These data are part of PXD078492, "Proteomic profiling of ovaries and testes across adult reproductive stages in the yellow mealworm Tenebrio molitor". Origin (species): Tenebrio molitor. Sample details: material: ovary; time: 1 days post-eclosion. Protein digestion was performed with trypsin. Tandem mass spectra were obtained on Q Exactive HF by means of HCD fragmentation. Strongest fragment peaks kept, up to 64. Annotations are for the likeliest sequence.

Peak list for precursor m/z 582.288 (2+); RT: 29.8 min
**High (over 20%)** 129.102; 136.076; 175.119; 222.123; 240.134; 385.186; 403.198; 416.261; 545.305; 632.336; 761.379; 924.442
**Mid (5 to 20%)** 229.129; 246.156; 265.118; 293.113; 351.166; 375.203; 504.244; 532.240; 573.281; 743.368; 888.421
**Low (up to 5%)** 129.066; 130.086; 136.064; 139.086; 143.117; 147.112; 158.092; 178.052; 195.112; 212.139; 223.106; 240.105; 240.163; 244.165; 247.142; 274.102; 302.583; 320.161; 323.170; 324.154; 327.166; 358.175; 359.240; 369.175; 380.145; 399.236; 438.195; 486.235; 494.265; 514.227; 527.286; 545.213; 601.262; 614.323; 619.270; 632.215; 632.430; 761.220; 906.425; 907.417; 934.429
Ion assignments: y1 = 175.119 | y2 = 246.156 | y3 = 359.240 | y4 = 416.261 | y5 = 545.305 | y6 = 632.336 | y7 = 761.379 | y8 = 924.442 | b2 = 240.134 | b3 = 403.198 | b4 = 532.240 | b5 = 619.270 | y1-NH3 = 158.092 | y2-NH3 = 229.129 | y4-NH3 = 399.236 | y6-H2O = 614.323 | y7-H2O = 743.368 | y8-H2O = 906.425 | y8-NH3 = 907.417 | b2-H2O = 222.123 | b2-NH3 = 223.106 | b3-H2O = 385.186 | b4-H2O = 514.227 | b5-H2O = 601.262 | a2 = 212.139 | a3 = 375.203 | a4 = 504.244 | precursor-H2O 2+ = 573.281 | int YE-CO = 265.118 | int SEG = 274.102 | int YE = 293.113 | int YES = 380.145 | imm(Y) = 136.076
Possible sequences:
- [-17.0265]-QKYESEGIAR	99%
PTMs: cyclisation to pyroglutamate on the N-terminus; Formula: C50H78N14O18; Bond coverage: 8 of 9; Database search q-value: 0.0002; Taxon: Tenebrio molitor; Order taken from the database: Q1-K2